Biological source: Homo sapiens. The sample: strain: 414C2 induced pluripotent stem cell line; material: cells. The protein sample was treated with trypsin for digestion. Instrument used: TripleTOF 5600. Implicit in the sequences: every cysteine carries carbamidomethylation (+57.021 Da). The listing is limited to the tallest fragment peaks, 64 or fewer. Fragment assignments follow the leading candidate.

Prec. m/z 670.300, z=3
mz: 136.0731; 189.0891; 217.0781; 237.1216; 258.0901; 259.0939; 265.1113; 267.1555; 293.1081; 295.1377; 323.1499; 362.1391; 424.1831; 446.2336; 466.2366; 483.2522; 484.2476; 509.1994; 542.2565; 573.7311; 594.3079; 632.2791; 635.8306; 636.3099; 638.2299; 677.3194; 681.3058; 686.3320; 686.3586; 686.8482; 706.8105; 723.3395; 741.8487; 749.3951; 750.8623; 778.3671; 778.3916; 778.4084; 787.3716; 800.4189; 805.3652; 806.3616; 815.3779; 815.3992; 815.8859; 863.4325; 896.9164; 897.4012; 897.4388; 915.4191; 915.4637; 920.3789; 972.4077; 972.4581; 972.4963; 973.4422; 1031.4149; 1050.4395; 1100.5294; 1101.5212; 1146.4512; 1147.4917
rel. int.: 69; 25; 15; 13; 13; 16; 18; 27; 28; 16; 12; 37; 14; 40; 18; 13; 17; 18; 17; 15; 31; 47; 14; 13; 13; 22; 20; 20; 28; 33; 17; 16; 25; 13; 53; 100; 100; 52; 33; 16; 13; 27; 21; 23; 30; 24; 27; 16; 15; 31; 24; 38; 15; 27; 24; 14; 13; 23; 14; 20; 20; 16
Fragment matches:
466.2366 y4
594.3079 y5 +Q
778.3916 y7 +PS
972.4581 y9 +GH
1100.5294 y10 +Q
635.8306 y12++ +GL
686.3320 y13++ +T
750.8623 y14++ +E
815.3779 y15++ +E
896.9164 y16++ +Y
217.0781 b2 +DT
638.2299 b5 +YEE
897.4388 y8-H2O
542.2565 y10-NH3++
741.8487 y14-H2O++
362.1391 b3-H2O
189.0891 a2
136.0731 imm(Y)
815.8859 y15++ iso1
Potential peptides:
#1 DTYEETGLQGHPSQFSGR | 0.99
Formula: C85H125N25O32 | Theoretical neutral mass: 2007.8922 Da | Matched intensity: 36% | Protein match: Ribonuclease P protein subunit p40 (RPP40, O75818) | Residues: 122-139 | Residues the ladder does not order: D1-T2, G7-L8, G10-H11, P12-S13, F15-R18